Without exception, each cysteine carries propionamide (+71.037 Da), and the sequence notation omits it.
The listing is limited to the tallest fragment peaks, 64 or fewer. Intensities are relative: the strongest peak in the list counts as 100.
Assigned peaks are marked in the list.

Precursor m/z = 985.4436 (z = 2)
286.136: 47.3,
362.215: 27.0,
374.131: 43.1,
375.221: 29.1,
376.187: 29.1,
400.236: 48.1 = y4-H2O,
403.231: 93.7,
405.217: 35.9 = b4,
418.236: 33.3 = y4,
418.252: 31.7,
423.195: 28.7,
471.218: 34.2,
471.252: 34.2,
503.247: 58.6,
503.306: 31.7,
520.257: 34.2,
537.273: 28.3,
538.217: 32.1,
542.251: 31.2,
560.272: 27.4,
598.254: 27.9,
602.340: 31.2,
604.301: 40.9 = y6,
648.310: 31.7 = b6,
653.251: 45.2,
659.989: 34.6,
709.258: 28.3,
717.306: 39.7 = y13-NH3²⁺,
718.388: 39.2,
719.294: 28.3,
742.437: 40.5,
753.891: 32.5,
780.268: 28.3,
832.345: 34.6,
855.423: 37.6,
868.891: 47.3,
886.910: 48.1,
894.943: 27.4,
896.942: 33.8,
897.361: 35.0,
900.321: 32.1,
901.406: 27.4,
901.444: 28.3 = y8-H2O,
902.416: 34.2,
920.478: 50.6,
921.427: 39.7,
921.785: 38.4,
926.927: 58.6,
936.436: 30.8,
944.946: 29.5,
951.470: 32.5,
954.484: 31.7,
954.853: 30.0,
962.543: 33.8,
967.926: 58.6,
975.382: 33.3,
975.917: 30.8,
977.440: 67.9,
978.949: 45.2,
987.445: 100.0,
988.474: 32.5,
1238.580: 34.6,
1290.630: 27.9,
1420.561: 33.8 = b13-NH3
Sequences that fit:
1. FSGLDQCDGGW(+15.99)LADGSVR (very low)

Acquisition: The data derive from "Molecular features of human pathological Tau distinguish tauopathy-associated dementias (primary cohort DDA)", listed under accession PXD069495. The specimen is from Homo sapiens. The sample: material: cerebral cortex; clinical group: Alzheimer disease; extract: sarkosyl-insoluble fraction. Protein digestion was performed with trypsin. Spectra from timsTOF Pro.